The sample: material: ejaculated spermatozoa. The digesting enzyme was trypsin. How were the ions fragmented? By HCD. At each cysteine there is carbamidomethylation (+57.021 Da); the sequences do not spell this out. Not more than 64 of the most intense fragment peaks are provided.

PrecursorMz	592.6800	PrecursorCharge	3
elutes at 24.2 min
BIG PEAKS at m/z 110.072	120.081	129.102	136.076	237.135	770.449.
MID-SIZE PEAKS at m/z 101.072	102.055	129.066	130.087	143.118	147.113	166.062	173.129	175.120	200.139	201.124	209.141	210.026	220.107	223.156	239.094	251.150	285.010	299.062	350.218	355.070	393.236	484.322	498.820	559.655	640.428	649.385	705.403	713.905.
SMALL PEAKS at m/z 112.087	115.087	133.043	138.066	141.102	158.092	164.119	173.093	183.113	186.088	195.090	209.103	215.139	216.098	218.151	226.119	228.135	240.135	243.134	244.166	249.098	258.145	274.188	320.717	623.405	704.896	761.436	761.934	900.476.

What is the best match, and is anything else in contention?
VHLETAEKLDRPLVR
Confidence: probable

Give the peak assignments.
102.06 Imm-E, 110.07 Imm-H, 112.09 Imm-R-17, 158.09 y1-17, 173.09 internal TA, 175.12 y1, 209.14 a2, 215.14 internal LE-28, 223.16 internal HL-28, 237.14 b2, 240.14 b4(2+), 243.13 internal LE, 251.15 internal HL, 258.15 internal EK, 274.19 y2, 320.72 y5(2+), 350.22 b3, 484.32 y4, 498.82 y8(2+), 559.66 y14(3+), 623.41 y5-17, 640.43 y5, 649.39 y11(2+), 704.90 y12-18(2+), 705.40 y12-18(2+) iso1, 713.91 y12(2+), 761.44 y13-18(2+), 761.93 y13-17(2+), 770.45 y13(2+)